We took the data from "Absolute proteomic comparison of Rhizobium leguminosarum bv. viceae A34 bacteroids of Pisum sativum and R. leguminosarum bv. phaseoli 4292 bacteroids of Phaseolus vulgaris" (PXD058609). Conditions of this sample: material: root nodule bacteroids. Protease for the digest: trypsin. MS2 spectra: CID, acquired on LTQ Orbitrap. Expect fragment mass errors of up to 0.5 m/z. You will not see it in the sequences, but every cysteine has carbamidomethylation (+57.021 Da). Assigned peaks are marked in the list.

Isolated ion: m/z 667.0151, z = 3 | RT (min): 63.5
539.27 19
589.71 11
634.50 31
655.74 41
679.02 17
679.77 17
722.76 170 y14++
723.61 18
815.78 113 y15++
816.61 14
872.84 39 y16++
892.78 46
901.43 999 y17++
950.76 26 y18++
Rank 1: VVGNWSGDATLAEVERAPK
Certainty: probable
Modifications: none; Chemical formula: C87H139N25O29; Mass error: +3.2 ppm; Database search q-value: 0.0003; Precursor neutral mass: 1998.023 Da